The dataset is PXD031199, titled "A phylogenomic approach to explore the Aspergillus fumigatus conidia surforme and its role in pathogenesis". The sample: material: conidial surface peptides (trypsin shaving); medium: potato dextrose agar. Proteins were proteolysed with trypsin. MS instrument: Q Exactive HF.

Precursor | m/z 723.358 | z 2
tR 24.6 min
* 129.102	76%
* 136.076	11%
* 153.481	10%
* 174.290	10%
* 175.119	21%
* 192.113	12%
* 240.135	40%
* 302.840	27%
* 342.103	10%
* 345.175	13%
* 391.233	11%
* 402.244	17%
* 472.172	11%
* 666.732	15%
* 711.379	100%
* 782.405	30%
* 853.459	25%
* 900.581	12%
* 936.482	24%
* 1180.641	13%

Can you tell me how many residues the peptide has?
It has 13 residues.

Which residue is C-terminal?
Arginine, symbol R.

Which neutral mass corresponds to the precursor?
1444.701 Da, i.e. (m/z − 1.00728) × 2.

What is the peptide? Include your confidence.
{"EKSTM(ox)AAPPDNLR": 0.99}

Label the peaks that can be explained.
y(1) 175.119 | b(2)-H2O 240.135 | b(3) 345.175 | y(3) 402.244 | y(6) 711.379 | y(7) 782.405 | y(8) 853.459 | y(9)-CH4SO 936.482

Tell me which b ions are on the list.
b3.

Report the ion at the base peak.
The peak at m/z 711.379 is assigned to y(6), which represents the last 6 residues (PPDNLR), charge 1+.

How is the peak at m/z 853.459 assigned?
It is y(8) at m/z 853.459: the last 8 residues (AAPPDNLR), charge 1+.

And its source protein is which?
chitinase (AFUA_3G07160, A4D9F7, Aspergillus fumigatus), residues 285 to 297; the same sequence is also encoded elsewhere (other genes: 1).